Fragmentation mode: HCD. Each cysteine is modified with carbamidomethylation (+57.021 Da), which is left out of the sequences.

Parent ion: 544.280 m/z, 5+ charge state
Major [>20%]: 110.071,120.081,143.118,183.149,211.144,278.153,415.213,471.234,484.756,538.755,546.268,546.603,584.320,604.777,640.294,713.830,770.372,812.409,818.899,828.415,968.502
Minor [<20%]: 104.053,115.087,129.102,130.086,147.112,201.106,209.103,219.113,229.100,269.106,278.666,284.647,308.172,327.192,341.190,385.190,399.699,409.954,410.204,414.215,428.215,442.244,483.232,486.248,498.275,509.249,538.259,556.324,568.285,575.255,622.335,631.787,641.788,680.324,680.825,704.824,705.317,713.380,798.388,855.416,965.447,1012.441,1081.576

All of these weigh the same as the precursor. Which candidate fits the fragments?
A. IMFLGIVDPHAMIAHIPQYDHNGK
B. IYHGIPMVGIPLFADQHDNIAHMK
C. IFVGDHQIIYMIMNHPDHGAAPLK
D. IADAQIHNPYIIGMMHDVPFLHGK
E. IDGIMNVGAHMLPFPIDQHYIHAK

Option B, IYHGIPMVGIPLFADQHDNIAHMK. The b and y ion matches total 1 for A, 22 for B, 1 for C, 2 for D and 1 for E.

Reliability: 0.99
Peak assignments: 147.11 y1 +K | 278.15 y2 +M | 415.21 y3 +H | 486.25 y4 +A | 713.38 y6 +NI | 828.42 y7 +D | 965.45 y8 +H | 483.23 y8++ | 604.78 y10++ +DQ | 640.29 y11++ +A | 713.83 y12++ +F | 770.37 y13++ +L | 818.90 y14++ +P | 546.27 y14+++ | 414.22 b3 +IYH | 471.23 b4 +G | 584.32 b5 +I | 341.19 b6++ +P | 812.41 b7 +M | 968.50 b9 +VG | 484.76 b9++ | 1081.58 b10 +I | 129.10 y1-H2O | 130.09 y1-NH3 | 538.26 y9-H2O++ | 538.76 y9-NH3++ | 631.79 y11-NH3++ | 704.82 y12-H2O++ | 705.32 y12-NH3++ | 556.32 a5 | 183.15 internal-IP-CO | 201.11 internal-PM-CO | 209.10 internal-AH | 211.14 internal-IP | 219.11 internal-FA | 229.10 internal-PM | 269.11 internal-HM | 308.17 internal-HGI | 385.19 internal-PMVG | 498.28 internal-PMVGI | 104.05 immonium M | 110.07 immonium H | 120.08 immonium F | 546.60 y14+++ iso1